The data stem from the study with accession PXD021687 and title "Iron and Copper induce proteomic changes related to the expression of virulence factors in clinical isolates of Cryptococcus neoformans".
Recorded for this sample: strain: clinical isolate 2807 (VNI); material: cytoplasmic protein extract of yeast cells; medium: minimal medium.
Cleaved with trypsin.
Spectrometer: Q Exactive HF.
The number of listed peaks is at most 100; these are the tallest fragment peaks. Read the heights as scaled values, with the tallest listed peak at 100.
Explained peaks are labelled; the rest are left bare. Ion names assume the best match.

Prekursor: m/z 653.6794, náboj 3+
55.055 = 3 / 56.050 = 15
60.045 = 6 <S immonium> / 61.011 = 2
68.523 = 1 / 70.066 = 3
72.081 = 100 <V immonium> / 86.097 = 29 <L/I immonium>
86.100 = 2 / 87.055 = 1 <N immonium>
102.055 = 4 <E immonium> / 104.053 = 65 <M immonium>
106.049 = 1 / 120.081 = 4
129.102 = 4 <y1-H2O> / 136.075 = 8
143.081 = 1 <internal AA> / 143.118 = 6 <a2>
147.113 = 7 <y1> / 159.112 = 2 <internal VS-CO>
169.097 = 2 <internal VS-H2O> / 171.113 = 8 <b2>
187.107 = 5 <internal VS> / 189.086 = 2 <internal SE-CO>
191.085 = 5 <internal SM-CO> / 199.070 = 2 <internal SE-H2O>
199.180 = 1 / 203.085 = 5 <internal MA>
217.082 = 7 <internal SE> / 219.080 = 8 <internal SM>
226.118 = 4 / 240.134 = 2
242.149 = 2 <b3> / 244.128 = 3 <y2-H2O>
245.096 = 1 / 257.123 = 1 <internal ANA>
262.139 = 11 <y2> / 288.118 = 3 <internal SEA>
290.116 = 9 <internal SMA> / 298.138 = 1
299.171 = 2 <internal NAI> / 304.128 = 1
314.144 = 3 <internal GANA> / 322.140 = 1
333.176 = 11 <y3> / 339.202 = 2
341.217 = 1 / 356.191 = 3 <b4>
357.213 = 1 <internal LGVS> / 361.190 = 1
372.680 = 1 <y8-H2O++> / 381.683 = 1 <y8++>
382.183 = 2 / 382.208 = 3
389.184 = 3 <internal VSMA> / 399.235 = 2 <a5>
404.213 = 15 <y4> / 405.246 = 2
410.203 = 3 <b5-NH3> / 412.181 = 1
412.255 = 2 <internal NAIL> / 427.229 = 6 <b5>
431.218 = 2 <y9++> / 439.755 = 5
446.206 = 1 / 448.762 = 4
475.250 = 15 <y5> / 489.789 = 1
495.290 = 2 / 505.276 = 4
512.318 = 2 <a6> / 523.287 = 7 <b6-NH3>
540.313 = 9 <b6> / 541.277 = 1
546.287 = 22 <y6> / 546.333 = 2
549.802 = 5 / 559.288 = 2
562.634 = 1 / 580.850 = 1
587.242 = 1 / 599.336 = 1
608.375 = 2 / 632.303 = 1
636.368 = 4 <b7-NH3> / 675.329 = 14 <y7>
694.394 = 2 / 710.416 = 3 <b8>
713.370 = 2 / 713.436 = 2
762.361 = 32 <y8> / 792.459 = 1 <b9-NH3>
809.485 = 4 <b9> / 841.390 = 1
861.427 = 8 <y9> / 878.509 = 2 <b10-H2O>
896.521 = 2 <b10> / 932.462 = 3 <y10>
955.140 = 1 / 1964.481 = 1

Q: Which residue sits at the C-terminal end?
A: K, lysine.

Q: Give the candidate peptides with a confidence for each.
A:
1. LGANAILGVSMAVSEAAAADK (prob. 99%)